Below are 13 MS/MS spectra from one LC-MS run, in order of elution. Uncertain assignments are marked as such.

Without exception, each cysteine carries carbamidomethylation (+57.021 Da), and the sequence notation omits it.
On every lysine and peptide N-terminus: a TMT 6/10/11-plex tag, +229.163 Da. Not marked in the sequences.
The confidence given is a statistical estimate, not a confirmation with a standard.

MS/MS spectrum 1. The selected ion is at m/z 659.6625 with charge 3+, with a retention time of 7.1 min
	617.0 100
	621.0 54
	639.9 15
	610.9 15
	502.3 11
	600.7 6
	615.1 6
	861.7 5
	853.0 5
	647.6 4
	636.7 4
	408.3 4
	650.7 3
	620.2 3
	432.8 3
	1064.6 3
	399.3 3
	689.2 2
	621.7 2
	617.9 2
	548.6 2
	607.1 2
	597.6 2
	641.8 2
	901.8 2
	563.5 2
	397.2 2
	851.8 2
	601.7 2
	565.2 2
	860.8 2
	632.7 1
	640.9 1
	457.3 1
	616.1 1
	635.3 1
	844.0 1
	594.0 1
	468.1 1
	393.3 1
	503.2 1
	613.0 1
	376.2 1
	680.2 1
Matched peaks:
408.3,y7-H3PO4++
502.3,b3
503.2,b3 M+1
853.0,b15-H3PO4++
901.8,b15++
1064.6,b9
Peptide candidates:
  GSQPPPAAES(+79.97)QSSLRR (confidence 55%)
  GSQPPPAAESQSS(+79.97)LRR (confidence 20%)
  GSQPPPAAESQS(+79.97)SLRR (confidence 15%)
The doubt is over which residue is modified.
Source protein: Band 4.1-like protein 2 (EPB41L2, O43491)

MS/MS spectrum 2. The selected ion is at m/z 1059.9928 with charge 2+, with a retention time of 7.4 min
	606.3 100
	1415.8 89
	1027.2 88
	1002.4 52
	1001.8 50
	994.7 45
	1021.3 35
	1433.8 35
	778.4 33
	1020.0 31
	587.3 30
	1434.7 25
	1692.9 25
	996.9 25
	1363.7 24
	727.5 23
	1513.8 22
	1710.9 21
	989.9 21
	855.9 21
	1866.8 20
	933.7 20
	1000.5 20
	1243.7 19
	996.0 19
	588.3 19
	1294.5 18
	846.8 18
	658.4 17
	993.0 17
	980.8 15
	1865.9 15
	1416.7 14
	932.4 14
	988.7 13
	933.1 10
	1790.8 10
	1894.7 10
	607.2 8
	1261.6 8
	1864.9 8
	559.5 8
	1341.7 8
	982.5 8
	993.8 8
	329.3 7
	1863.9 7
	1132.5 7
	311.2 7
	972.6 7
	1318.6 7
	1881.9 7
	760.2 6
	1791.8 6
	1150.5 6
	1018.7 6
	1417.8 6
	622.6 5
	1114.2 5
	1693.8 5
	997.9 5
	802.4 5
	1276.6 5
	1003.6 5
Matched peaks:
311.2,y3-H2O
329.3,y3
559.5,a1
587.3,b1
606.3,y5
607.2,y5 M+1
622.6,b8-H3PO4++
658.4,b2
727.5,b3-H3PO4
760.2,y7-H2O
778.4,y7
846.8,b12-H3PO4++
1000.5,b6-H3PO4
1021.3,y9
1132.5,y10-H2O
1150.5,y10
1243.7,b8-H3PO4
1276.6,y12-H2O
1294.5,y12
1341.7,b8
1363.7,y13-H3PO4
1415.8,b10-H3PO4
1416.7,b10-H3PO4 M+1
1513.8,b10
1692.9,b12-H3PO4
1693.8,b12-H3PO4 M+1
1790.8,b12
1791.8,b12 M+1
Peptide candidates:
  KAS(+79.97)GSENEGDYNPGR (confidence 60%)
  KASGS(+79.97)ENEGDYNPGR (confidence 40%)
The doubt is over which residue is modified.
Source protein: DNA topoisomerase 2-beta (TOP2B, Q02880)

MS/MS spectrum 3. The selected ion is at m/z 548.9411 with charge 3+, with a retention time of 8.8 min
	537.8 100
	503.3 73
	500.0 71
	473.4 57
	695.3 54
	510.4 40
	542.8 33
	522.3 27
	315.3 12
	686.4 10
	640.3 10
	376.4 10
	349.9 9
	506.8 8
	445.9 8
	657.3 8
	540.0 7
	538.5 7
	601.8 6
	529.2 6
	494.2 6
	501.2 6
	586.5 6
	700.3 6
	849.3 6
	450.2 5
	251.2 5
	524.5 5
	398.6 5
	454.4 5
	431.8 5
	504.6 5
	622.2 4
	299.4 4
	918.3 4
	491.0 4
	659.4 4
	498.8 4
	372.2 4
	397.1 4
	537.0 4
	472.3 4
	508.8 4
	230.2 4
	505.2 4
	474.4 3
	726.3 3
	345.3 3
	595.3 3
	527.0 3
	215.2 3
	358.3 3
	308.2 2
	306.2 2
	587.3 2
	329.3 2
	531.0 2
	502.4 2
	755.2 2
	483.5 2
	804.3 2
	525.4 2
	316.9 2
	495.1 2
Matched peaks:
376.4,y1
473.4,y2
474.4,y2 M+1
501.2,b2
502.4,b2 M+1
503.3,b6++
506.8,y6-H2O++
537.8,b7-H3PO4++
586.5,b8-H3PO4++
640.3,y3
755.2,y4
Peptide candidates:
  RDNQFDS(+79.97)PK (confidence 99%)
Error: -3.6 ppm
Source protein: Insulin receptor substrate 4 (IRS4, O14654)
Stretches of unproven order: R1-D2, N3-F5

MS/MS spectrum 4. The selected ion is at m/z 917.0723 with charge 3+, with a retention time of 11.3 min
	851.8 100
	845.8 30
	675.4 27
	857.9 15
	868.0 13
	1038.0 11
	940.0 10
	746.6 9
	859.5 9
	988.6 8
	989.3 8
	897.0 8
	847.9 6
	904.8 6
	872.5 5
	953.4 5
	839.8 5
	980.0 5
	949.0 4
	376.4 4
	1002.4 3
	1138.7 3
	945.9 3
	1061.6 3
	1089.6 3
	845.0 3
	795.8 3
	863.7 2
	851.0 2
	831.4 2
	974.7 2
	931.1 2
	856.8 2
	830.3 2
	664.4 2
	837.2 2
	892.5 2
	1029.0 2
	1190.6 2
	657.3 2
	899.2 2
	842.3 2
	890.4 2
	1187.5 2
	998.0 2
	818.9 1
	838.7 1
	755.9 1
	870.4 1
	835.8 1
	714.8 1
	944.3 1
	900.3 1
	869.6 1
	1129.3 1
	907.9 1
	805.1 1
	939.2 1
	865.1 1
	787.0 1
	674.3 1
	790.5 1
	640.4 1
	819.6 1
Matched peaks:
376.4,y1
675.4,y4
746.6,y5
795.8,b12-H3PO4++
839.8,b13-H3PO4++
845.0,b12++
859.5,y6
897.0,b14-H3PO4++
945.9,b14++
953.4,b15-H3PO4++
974.7,y7
989.3,b16-H3PO4++
1002.4,b15++
1038.0,b16++
1061.6,y8
1138.7,b19-H3PO4++
Peptide candidates:
  QRGS(+79.97)ETGS(+79.97)ETHESDLAPSDK (confidence 50%)
  QRGSET(+79.97)GS(+79.97)ETHESDLAPSDK (confidence 25%)
  QRGS(+79.97)ETGSET(+79.97)HESDLAPSDK (confidence 10%)
  QRGS(+79.97)ET(+79.97)GSETHESDLAPSDK (confidence 5%)
The doubt is over which residue is modified.
Source protein: Protein PRRC2A (PRRC2A, P48634)

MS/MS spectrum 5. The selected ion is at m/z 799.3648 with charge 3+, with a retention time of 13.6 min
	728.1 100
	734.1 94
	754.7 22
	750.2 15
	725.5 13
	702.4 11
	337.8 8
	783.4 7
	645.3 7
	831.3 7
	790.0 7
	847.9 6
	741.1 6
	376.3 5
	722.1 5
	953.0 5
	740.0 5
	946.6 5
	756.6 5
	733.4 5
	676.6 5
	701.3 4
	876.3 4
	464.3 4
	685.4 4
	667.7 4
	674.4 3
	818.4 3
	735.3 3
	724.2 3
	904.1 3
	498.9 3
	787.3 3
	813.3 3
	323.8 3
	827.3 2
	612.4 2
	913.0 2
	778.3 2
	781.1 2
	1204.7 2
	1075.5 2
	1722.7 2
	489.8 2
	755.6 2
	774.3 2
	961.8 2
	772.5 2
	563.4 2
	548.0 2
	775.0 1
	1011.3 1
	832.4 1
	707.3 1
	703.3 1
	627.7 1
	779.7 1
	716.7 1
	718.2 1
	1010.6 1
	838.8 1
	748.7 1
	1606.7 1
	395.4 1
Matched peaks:
337.8,b2++
376.3,y1
464.3,b5-H3PO4++
612.4,b7-H3PO4++
645.3,y4
674.4,b2
685.4,y5-NH3
702.4,y5
703.3,y5 M+1
725.5,b8++
734.1,b9-H3PO4++
783.4,b9++
827.3,b11-H3PO4++
831.3,y6
832.4,y6 M+1
847.9,b10++
946.6,y7
1075.5,y8
1204.7,y9
1722.7,y13
Peptide candidates:
  SKPSS(+79.97)S(+79.97)EEDEGPGDK (confidence 40%)
  SKPS(+79.97)SS(+79.97)EEDEGPGDK (confidence 40%)
  SKPS(+79.97)S(+79.97)SEEDEGPGDK (confidence 10%)
  S(+79.97)KPSSS(+79.97)EEDEGPGDK (confidence 5%)
The doubt is over which residue is modified.
Source protein: DNA repair protein complementing XP-C cells (XPC, Q01831)

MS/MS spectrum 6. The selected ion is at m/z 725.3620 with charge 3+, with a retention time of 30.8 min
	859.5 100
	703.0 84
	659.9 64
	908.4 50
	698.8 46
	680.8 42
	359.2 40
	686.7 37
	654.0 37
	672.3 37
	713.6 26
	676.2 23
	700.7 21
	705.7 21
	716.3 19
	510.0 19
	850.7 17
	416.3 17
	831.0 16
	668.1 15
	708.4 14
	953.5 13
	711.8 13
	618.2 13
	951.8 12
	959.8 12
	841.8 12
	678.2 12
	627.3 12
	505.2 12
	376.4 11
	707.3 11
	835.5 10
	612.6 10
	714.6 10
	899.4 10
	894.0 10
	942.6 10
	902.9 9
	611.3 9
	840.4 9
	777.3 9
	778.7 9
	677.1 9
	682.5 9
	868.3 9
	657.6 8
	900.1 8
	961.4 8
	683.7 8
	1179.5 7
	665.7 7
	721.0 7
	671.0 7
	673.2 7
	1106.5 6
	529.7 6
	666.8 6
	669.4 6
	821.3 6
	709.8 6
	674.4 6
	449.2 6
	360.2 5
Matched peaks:
359.2,y3
360.2,y3 M+1
416.3,b2
449.2,y8-H3PO4++
611.3,y10++
668.1,y11++ or b10++
672.3,y6
673.2,y6 M+1
703.0,b11-H3PO4++
708.4,b5-H2O
821.3,y7-H2O
840.4,b6
859.5,b14-H3PO4++
899.4,b14-H2O++
902.9,b15-H3PO4++
908.4,b14++
951.8,b16-H3PO4++ or b15++
953.5,b7
1106.5,y9-H2O
1179.5,b9
Peptide candidates:
  SVPVNNLPERS(+79.97)PTDSPR (confidence 99%)
Error: -4.1 ppm
Source protein: Centromere protein F (CENPF, P49454)
Stretches of unproven order: S1-V2, P3-N6, P8-E9, R10-S11, P12-D14, S15-R17

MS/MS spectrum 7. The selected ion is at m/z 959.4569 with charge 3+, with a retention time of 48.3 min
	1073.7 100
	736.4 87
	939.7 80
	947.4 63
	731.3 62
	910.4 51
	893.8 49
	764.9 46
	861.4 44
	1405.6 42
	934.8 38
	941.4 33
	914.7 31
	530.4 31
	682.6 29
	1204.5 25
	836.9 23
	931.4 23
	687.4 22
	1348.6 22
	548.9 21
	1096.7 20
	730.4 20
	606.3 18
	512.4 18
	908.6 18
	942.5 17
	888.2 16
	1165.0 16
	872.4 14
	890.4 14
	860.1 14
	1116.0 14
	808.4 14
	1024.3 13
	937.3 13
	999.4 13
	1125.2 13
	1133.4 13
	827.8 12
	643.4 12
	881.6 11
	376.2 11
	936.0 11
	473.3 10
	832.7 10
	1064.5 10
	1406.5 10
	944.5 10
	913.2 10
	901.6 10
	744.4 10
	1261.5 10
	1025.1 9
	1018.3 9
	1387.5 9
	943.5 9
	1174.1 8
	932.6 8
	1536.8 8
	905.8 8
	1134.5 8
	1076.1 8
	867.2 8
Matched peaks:
376.2,y1
473.3,y2
512.4,y3-H2O
530.4,y3
548.9,y9++
643.4,y4
687.4,y12-H3PO4++
731.3,b4
736.4,y12++
744.4,y5
764.9,y13++
808.4,y14++
836.9,y15++
872.4,y16++
890.4,b16-H3PO4++
939.7,b16++
947.4,b6
1064.5,y20-H2O++
1073.7,y20++
1096.7,y9
1125.2,b21-H3PO4++
1133.4,b8
1134.5,b8 M+1
1165.0,b21-H2O++
1174.1,b21++
1204.5,b9
1261.5,b10
1348.6,b11
1387.5,b12-H2O
1405.6,b12
1406.5,b12 M+1
Peptide candidates:
  DEEQSEADAGSGPPT(+79.97)PGPTTLGPK (confidence 99%)
Error: -1.4 ppm
Source protein: Helicase SRCAP (SRCAP, Q6ZRS2)
Stretches of unproven order: D1-Q4, S5-E6, A7-D8, P13-T15, G17-T19

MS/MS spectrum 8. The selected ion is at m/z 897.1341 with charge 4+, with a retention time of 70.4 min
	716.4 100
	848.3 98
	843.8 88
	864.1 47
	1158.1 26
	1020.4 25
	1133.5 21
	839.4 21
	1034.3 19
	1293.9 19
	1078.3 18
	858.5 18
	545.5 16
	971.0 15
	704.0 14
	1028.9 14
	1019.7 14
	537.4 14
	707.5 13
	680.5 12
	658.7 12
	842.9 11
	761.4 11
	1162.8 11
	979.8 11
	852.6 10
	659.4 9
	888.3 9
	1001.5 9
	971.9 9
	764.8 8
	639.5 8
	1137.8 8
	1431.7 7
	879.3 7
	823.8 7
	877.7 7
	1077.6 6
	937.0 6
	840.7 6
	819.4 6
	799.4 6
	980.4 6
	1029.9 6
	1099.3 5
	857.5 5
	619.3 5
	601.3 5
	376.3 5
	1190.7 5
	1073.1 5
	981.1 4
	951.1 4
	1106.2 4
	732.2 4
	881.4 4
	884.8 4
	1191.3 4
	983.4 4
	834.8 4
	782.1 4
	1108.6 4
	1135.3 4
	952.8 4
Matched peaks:
376.3,y1
537.4,b7++
545.5,y7++
601.3,b8++
639.5,y9++
658.7,b9++
704.0,y10++
716.4,b10++
761.4,y11++
764.8,b11++
799.4,b12-H3PO4++
839.4,b5-H2O
842.9,b13-H3PO4++
848.3,b12++
857.5,b5
937.0,y14-H2O++
980.4,y15-H3PO4++
1020.4,y15-H2O++
1028.9,y16-H3PO4++
1078.3,y16++
1106.2,b17-H3PO4++
1431.7,b10
Peptide candidates:
  DEVFHTDQDDPS(+79.97)SS(+79.97)DDEGMPYTRPVK (confidence 45%)
  DEVFHTDQDDPSS(+79.97)S(+79.97)DDEGMPYTRPVK (confidence 40%)
  DEVFHTDQDDPS(+79.97)S(+79.97)SDDEGMPYTRPVK (confidence 15%)
The doubt is over which residue is modified.
Source protein: WD repeat-containing protein 44 (WDR44, Q5JSH3)

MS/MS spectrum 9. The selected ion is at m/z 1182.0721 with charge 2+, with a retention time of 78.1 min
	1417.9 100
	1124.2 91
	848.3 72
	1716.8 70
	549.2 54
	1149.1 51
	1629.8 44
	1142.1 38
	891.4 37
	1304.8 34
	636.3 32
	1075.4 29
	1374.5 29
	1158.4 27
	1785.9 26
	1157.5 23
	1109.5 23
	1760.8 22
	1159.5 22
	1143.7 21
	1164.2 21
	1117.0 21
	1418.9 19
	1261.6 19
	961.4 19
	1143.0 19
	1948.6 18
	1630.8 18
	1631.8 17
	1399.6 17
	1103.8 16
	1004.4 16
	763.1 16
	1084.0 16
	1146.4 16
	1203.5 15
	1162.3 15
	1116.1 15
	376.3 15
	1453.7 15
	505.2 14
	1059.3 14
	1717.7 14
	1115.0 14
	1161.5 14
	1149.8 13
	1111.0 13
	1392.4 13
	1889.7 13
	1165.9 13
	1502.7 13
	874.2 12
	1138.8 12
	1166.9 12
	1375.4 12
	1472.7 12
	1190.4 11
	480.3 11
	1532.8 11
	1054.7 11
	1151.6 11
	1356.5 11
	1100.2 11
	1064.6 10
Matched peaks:
376.3,y1
480.3,b2
505.2,y2
549.2,b3-H2O
636.3,b4-H3PO4
763.1,y4
848.3,b6-H3PO4
891.4,y5
961.4,b7-H3PO4
1004.4,y6
1059.3,b7
1075.4,y7
1190.4,b9-H3PO4
1203.5,y8
1261.6,b10-H3PO4
1304.8,y9
1374.5,b11-H3PO4
1375.4,b11-H3PO4 M+1
1417.9,y10
1418.9,y10 M+1
1472.7,b11
1502.7,b12-H3PO4
1532.8,y11
1629.8,y12
1630.8,y12 M+1
1760.8,b14-H3PO4
1785.9,y14-H3PO4
1889.7,b15-H3PO4
Peptide candidates:
  SYSS(+79.97)PDITQAIQEEEK (confidence 60%)
  SYS(+79.97)SPDITQAIQEEEK (confidence 30%)
  S(+79.97)YSSPDITQAIQEEEK (confidence 5%)
The doubt is over which residue is modified.
Source protein: Ubiquitin carboxyl-terminal hydrolase 8 (USP8, P40818)

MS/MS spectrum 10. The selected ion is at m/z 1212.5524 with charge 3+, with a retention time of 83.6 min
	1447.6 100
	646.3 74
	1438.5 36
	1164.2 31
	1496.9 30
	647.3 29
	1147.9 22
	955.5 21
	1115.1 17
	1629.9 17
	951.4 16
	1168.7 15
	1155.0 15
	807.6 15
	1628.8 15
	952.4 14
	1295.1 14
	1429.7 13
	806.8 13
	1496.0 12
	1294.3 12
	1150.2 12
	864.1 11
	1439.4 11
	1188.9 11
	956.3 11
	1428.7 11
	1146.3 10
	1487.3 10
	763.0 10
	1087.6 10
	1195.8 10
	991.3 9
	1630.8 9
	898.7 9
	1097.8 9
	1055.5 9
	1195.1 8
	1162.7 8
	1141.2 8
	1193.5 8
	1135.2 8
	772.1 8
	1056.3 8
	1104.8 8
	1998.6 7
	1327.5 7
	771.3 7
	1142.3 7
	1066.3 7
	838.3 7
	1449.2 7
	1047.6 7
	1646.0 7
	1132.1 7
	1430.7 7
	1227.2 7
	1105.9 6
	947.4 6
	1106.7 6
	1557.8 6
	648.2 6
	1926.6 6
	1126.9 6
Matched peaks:
646.3,b4
647.3,b4 M+1
771.3,b12++
806.8,b13++
838.3,y8
951.4,y9
955.5,b16-H3PO4++
991.3,b17-H3PO4++
1055.5,b18-H3PO4++
1087.6,b8
1104.8,b18++
1155.0,b19++
1193.5,b21-H3PO4++
1294.3,b23-H3PO4++
1327.5,y13
1428.7,y14
1438.5,y27-H2O++ or y27-NH3++
1447.6,y27++
1496.0,y28++
1557.8,y15
1628.8,y16
1629.9,y16 M+1
Peptide candidates:
  SLTDPSQESHTEAIS(+79.97)DAETSSSDISFSGIATR (confidence 50%)
  SLTDPSQES(+79.97)HTEAISDAETSSSDISFSGIATR (confidence 40%)
The doubt is over which residue is modified.
Source protein: Deoxynucleotidyltransferase terminal-interacting protein 2 (DNTTIP2, Q5QJE6)

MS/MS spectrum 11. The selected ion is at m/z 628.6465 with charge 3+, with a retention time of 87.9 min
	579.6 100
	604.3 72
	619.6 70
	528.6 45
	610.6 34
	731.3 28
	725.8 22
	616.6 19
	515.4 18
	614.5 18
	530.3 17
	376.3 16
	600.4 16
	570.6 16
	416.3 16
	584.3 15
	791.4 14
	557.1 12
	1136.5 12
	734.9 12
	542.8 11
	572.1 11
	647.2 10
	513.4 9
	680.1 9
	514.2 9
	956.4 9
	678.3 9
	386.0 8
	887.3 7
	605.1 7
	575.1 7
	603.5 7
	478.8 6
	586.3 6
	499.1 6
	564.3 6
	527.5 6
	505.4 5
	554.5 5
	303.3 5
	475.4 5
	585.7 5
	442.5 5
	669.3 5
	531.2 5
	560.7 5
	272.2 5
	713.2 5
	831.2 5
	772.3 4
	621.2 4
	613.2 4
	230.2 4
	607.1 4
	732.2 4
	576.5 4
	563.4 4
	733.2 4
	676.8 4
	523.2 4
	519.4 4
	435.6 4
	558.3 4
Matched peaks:
303.3,y2
416.3,y3
442.5,b2
478.8,b8-H3PO4++
513.4,b3
528.6,b9-H3PO4++
557.1,y9++
600.4,b4
614.5,y10++
616.6,y5
678.3,b11++
725.8,b12-H2O++
731.3,y6
732.2,y6 M+1
734.9,b12++
791.4,b13++
956.4,b8-H3PO4
Peptide candidates:
  LVASGDDS(+79.97)VDSLLQR (confidence 99%)
Error: -3.4 ppm
Source protein: Histone-lysine N-methyltransferase ASH1L (ASH1L, Q9NR48)
Stretches of unproven order: L1-V2, D7-V9, Q14-R15

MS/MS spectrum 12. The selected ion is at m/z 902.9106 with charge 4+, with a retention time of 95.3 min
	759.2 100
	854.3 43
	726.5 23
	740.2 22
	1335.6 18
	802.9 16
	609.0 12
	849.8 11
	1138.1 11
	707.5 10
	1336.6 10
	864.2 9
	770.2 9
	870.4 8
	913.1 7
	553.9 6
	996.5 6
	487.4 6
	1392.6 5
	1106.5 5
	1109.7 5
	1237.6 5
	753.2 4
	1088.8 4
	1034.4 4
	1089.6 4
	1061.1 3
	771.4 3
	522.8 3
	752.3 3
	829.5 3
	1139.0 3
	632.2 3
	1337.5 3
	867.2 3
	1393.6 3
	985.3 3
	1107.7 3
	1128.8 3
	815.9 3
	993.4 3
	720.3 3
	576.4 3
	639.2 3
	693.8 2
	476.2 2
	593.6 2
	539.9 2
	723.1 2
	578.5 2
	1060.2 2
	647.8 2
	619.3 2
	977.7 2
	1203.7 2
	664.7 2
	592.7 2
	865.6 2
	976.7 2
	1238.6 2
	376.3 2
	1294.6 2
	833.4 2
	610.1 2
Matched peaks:
376.3,y1
476.2,b2
720.3,y4
771.4,y11++
864.2,b14-H3PO4++
870.4,b6-NH3
913.1,b14++
Peptide candidates:
  FVPAENDS(+79.97)ILM(+15.99)NPAQDGEVQLS(+79.97)QNDDK (confidence 90%)
Error: -1.8 ppm
Source protein: TP53-binding protein 1 (TP53BP1, Q12888)
Stretches of unproven order: F1-V2, P3-A14, Q15-D16, G17-Q23, N24-D26

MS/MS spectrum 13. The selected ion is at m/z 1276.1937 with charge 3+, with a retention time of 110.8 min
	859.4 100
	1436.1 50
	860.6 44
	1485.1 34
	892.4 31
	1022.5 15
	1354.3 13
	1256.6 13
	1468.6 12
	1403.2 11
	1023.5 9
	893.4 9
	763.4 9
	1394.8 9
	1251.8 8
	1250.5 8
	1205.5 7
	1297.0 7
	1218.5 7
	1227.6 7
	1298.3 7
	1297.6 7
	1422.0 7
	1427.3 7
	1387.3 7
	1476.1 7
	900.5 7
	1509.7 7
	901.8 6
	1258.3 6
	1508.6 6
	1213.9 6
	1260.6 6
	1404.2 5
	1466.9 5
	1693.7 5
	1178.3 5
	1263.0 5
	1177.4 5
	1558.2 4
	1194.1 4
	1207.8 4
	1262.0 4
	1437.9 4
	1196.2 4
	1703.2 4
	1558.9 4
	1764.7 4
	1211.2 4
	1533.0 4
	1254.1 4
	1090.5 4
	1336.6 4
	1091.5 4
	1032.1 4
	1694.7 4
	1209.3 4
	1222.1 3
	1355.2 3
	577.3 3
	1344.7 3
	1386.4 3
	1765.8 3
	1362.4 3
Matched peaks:
577.3,b3
763.4,b4
859.4,y7
860.6,y7 M+1
892.4,b5
893.4,b5 M+1
1022.5,y8
1023.5,y8 M+1
1032.1,y16++
1090.5,b7
1297.6,b22-H3PO4++
1354.3,b23-H3PO4++
1403.2,b23++
1508.6,b11
1509.7,b11 M+1
1693.7,b14
1694.7,b14 M+1
1764.7,b15
1765.8,b15 M+1
Peptide candidates:
  EAFWEPTSSDEGGAAS(+79.97)DDS(+79.97)M(+15.99)TDLYPPELFTR (confidence 40%)
  EAFWEPTSSDEGGAAS(+79.97)DDSM(+15.99)T(+79.97)DLYPPELFTR (confidence 20%)
  EAFWEPTSSDEGGAASDDS(+79.97)M(+15.99)T(+79.97)DLYPPELFTR (confidence 15%)
The doubt is over which residue is modified.

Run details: Species of origin: Homo sapiens. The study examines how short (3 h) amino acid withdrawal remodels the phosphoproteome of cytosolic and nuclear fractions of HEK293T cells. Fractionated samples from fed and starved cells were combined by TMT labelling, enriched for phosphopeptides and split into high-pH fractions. Conditions of this sample: strain: HEK293T; material: cells; extract: phosphopeptide enrichment (Fe-NTA); fraction: 4. The protease used was trypsin. Setup: Orbitrap Fusion Lumos, CID. MS2 resolution: low (0.5 m/z tolerance).